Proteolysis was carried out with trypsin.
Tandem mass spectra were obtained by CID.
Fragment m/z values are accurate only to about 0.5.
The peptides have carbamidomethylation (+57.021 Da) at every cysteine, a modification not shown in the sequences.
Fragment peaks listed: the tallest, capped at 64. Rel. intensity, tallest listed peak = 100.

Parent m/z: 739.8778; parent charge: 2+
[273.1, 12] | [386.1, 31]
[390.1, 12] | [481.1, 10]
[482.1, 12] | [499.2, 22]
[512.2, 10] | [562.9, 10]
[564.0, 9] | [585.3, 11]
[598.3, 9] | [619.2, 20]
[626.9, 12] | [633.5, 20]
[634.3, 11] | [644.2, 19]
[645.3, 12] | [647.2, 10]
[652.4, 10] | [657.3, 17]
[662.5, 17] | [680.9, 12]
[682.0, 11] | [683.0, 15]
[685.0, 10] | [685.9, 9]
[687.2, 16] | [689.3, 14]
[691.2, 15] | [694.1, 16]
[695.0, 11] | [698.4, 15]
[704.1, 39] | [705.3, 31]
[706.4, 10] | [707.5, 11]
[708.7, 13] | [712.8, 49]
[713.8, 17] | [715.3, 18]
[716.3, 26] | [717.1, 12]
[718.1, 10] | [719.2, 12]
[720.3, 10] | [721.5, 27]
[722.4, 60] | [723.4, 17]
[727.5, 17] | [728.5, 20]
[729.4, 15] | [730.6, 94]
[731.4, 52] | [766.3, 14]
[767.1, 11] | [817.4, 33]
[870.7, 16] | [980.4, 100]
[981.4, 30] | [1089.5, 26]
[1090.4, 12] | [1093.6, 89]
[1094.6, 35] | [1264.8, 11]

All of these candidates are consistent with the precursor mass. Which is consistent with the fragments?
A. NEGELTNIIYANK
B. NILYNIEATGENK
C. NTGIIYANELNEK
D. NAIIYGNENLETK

The answer is C.

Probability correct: 0.99
Annotation:
- 273.1: b3
- 386.1: b4
- 390.1: y3
- 499.2: b5
- 644.2: b6-18
- 662.5: b6
- 683.0: y12(2+)
- 716.3: b7-17
- 730.6: prec-18(2+)
- 817.4: y7
- 980.4: y8
- 981.4: y8 isotope
- 1089.5: b10
- 1090.4: b10 isotope
- 1093.6: y9
- 1094.6: y9 isotope